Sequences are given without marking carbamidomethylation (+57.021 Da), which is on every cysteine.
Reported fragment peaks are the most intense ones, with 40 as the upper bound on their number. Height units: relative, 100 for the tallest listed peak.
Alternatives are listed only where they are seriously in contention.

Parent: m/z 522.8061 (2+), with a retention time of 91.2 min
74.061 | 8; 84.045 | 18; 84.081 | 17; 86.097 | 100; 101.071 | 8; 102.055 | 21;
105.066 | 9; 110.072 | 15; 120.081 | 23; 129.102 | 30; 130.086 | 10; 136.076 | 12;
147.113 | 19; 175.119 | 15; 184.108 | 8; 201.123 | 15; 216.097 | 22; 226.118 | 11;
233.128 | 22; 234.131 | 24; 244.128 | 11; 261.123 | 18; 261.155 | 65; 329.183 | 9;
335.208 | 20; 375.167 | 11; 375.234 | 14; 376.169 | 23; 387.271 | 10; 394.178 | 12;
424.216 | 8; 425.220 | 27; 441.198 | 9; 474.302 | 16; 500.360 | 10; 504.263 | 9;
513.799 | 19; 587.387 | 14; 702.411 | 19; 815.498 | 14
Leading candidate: QTLDLVLSR
Reliability: 0.99
Modifications: none; Elemental formula: C45H81N13O15; Cleavages seen: 6 of 8; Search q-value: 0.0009; Species: Mus musculus; Measured neutral mass: 1043.598 Da
Peak identities:
74.061: immonium T
84.045: immonium Q-NH3
86.097: immonium L/I
101.071: a1
175.119: y1
375.234: y3
441.198: b4-NH3
474.302: y4
513.799: precursor-H2O++
587.387: y5
702.411: y6
815.498: y7

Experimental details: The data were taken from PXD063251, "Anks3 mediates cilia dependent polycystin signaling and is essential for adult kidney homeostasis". In terms of species, the sample is from Mus musculus. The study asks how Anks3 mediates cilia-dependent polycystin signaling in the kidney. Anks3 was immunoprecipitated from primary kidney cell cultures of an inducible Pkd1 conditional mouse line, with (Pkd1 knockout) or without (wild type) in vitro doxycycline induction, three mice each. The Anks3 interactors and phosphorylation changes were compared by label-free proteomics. Experimental condition: strain: Pkd1 flox/flox; Pax8rtTA; TetOCre; material: primary kidney cell culture; extract: anti-Anks3 immunoprecipitate, 75 kDa gel band. Proteins were subjected to digestion with trypsin. Mass spectrometer: Q Exactive Plus.